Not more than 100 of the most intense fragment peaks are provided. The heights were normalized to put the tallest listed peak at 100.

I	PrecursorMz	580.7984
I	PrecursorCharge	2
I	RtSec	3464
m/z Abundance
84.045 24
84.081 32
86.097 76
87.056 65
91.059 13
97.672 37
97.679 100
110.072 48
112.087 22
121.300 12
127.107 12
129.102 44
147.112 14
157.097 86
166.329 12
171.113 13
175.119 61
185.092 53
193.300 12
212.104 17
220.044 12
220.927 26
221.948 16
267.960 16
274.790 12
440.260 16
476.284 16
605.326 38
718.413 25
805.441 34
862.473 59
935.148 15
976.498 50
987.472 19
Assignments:
mz,ion
157.097,a(2)
86.097,immonium L/I
87.056,immonium N
175.119,y(1)
862.473,y(8)
185.092,b(2)
976.498,y(9)
605.326,y(5)
805.441,y(7)
718.413,y(6)
84.045,immonium E-H2O
112.087,immonium R-NH3
212.104,internal-PN
476.284,y(4)
Candidate: SPNGSIETSLR
Chance of being right: 0.99
Elemental formula: C47H81N15O19
Calculated monoisotopic mass: 1159.5833 Da
Intensity explained: 57%
From protein: Major vault protein (LtaPh_0500700, A0A640KE01)
Taxon: Leishmania tarentolae
Stretches of unproven order: S1-P2, T8-L10

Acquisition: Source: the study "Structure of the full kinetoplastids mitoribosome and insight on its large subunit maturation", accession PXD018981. Species listed for the study: Leishmania tarentolae and Trypanosoma cruzi cruzi. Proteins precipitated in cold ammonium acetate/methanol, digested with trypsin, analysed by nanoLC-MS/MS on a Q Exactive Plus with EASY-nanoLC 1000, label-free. Enzymatic digestion was performed using trypsin. These are HCD spectra.